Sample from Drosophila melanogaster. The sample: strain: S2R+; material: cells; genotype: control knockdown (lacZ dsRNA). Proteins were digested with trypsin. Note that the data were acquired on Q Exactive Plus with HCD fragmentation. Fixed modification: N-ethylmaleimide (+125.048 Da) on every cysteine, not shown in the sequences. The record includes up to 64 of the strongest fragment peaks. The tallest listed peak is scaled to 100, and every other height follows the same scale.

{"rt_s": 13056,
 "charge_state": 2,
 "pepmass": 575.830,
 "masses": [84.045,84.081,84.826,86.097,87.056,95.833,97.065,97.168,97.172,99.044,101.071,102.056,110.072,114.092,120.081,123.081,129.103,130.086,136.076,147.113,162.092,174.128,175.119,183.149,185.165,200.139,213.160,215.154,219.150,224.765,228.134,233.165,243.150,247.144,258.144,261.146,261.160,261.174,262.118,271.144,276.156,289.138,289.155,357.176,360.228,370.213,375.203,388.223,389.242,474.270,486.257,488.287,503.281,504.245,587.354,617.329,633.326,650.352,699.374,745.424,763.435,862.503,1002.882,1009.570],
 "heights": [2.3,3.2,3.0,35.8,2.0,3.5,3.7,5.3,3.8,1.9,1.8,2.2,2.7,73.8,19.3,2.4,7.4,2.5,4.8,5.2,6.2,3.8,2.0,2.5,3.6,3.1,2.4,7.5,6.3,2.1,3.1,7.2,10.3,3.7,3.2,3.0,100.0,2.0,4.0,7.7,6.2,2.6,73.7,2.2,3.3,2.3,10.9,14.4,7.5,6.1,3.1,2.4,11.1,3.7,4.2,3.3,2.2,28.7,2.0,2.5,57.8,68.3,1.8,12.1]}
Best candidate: [Acetyl]-VFVIFNLEK [0.80]
Observed mass: 1149.645 Da
Identified fragments: 147.113 y1 +K | 276.156 y2 +E | 389.242 y3 +L | 503.281 y4 +N | 650.352 y5 +F | 763.435 y6 +I | 862.503 y7 +V | 1009.570 y8 +F | 289.155 b2 +[Acetyl]-VF | 388.223 b3 +V | 129.103 y1-H2O | 130.086 y1-NH3 | 258.144 y2-H2O | 486.257 y4-NH3 | 633.326 y5-NH3 | 745.424 y6-H2O | 271.144 b2-H2O | 370.213 b3-H2O | 114.092 a1 | 261.160 a2 | 360.228 a3 | 185.165 internal VI-CO | 200.139 internal NL-CO | 213.160 internal VI | 219.150 internal FV-CO | 228.134 internal NL | 247.144 internal FV | 262.118 internal FN | 357.176 internal NLE | 375.203 internal IFN | 474.270 internal VIFN | 488.287 internal IFNL | 504.245 internal FNLE | 84.045 imm. E-H2O | 84.081 imm. K-NH3 | 86.097 imm. L/I | 87.056 imm. N | 102.056 imm. E | 120.081 imm. F